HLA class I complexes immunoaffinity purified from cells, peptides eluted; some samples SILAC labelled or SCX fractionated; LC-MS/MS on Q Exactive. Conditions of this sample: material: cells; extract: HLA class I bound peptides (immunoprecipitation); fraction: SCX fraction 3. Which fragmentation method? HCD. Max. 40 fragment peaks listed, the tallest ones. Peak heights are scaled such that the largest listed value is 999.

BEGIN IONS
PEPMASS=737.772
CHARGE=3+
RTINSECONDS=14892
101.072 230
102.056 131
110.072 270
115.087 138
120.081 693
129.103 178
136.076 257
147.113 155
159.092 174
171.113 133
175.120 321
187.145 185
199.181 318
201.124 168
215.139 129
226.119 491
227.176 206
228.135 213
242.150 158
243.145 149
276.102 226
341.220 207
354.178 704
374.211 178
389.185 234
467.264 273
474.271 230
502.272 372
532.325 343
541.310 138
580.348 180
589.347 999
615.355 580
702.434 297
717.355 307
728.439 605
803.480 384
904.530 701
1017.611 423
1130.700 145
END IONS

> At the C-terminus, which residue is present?
Arginine, i.e. R.

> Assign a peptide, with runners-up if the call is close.
  LIM(+15.99)QLIPQQLLTTLGPLFR (confidence 0.99)

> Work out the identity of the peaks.
y1+ = 175.120 | y4+ = 532.325 | y5+ = 589.347 | y6+ = 702.434 | y7+ = 803.480 | y8+ = 904.530 | y9+ = 1017.611 | y10+ = 1130.700 | b2+ = 227.176 | b3+ = 374.211 | b4+ = 502.272 | b5+ = 615.355 | b6+ = 728.439 | a2+ = 199.181 | LG internal = 171.113 | LT-CO internal = 187.145 | LT internal = 215.139 | PQ internal = 226.119 | QL internal = 242.150 | M(+15.99)Q internal = 276.102 | PQQ internal = 354.178 | IM(+15.99)Q internal = 389.185 | IPQQ internal = 467.264 | PQQLL internal = 580.348 | immonium Q = 101.072 | immonium F = 120.081

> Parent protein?
Mediator of RNA polymerase II transcription subunit 25 (MED25, Q71SY5), residues 448 to 466; the same sequence is also encoded elsewhere (other genes: 1).